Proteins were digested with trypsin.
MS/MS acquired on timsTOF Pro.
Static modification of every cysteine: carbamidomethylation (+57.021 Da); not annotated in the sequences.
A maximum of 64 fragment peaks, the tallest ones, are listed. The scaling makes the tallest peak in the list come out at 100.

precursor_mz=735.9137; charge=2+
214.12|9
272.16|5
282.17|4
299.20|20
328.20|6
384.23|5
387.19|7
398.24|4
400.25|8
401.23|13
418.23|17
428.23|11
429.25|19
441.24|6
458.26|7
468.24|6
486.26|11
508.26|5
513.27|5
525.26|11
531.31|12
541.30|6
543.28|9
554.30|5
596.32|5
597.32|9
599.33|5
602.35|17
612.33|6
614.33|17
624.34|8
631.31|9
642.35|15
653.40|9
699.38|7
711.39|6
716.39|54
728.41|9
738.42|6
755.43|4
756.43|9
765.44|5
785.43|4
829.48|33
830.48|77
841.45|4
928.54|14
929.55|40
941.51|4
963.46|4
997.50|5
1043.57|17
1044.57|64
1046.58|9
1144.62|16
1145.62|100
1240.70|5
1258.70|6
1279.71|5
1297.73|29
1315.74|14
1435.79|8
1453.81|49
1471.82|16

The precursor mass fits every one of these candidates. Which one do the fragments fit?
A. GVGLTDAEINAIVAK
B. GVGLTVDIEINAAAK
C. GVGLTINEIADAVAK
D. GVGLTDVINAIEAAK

GVGLTDVINAIEAAK, labeled D.

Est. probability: 0.99
Fragment annotation: 716.39 y7; 829.48 y8; 602.35 y6; 418.23 y4; 1043.57 y10; 1144.62 y11; 642.35 b7; 928.54 y9; 531.31 y5; 525.26 b6-H2O; 543.28 b6; 214.12 b3; 624.34 b7-H2O; 387.19 internal-GLTD; 272.16 y3-NH3; 755.43 b8